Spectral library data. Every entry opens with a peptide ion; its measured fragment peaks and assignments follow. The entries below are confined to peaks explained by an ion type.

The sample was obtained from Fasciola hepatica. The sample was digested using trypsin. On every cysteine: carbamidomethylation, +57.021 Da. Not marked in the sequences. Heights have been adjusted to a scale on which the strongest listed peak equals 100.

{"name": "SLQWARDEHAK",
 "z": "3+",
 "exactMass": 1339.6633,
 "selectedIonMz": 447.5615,
 "mz_array": [110.072, 129.104, 173.129, 201.124, 218.148, 329.182, 355.212, 484.243, 561.776, 627.316, 826.418, 1012.486, 1105.521, 1123.533, 1140.550, 1253.659, 1340.672],
 "intensity_array": [2, 2, 27, 9, 3, 2, 4, 2, 6, 3, 2, 23, 3, 16, 100, 5, 46],
 "ann": ["imm(H)", "y1-H2O", "a2", "b2", "y2", "b3", "y3", "y4", "y9-H2O++", "y10++", "y7", "y8", "b9-H2O", "b9", "y9", "y10", "precursor"]}
Confidence in the match: 99%

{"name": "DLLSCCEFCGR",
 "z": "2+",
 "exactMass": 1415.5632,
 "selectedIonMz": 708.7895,
 "mz_array": [201.127, 229.120, 232.143, 342.206, 392.168, 429.241, 538.189, 539.236, 668.270, 699.796, 828.308, 971.313, 988.344, 1057.370, 1075.364, 1170.446, 1185.427, 1188.457],
 "intensity_array": [20, 37, 9, 19, 8, 3, 11, 17, 7, 3, 33, 3, 8, 5, 100, 6, 3, 13],
 "ann": ["a2", "b2", "y2", "b3", "y3", "b4", "y8++", "y4", "y5", "precursor-H2O++", "y6", "y7-NH3", "y7", "y8-H2O", "y8", "y9-H2O", "b9", "y9"]}
Confidence in the match: 99%